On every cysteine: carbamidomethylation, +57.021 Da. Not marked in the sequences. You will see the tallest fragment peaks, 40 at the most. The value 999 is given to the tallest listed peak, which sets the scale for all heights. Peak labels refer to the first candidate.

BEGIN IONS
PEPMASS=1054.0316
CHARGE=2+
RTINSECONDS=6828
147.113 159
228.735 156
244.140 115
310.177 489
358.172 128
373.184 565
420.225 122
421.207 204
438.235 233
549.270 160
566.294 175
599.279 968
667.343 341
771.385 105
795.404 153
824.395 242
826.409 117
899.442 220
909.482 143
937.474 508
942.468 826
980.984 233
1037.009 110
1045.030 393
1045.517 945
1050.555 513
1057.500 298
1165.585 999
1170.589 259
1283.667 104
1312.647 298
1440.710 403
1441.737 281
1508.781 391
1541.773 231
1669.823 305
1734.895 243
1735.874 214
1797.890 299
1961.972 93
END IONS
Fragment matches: 147.113 [y1], 310.177 [y2], 438.235 [y3], 566.294 [y4], 667.343 [y5], 795.404 [y6], 942.468 [y7], 1057.500 [y8], 1170.589 [y9], 1283.667 [y10], 1508.781 [y12], 1734.895 [y14], 244.140 [b2], 373.184 [b3], 599.279 [b5], 824.395 [b7], 937.474 [b8], 1050.555 [b9], 1165.585 [b10], 1312.647 [b11], 1440.710 [b12], 1541.773 [b13], 771.385 [b13 2+], 1669.823 [b14], 1797.890 [b15], 899.442 [b15 2+], 980.984 [b16 2+], 420.225 [y3-H2O], 421.207 [y3-NH3], 549.270 [y4-NH3], 826.409 [b14-H2O 2+], 909.482 [a8], 1045.030 [precursor-H2O 2+], 1045.517 [precursor-NH3 2+], 358.172 [int QTQ]
Potential peptides:
1. RSEPEPQILDFQTQQYK | very high
Mods: none | Intensity explained: 93% | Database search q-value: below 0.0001 | Measured neutral mass: 2106.049 Da

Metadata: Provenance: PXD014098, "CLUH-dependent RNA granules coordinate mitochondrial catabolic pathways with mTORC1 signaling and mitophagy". The sample under study is from Mus musculus. Sample conditions: material: primary hepatocytes; genotype: liver-specific Cluh knockout. The protease here was trypsin. Instrument and fragmentation method: Q Exactive, HCD.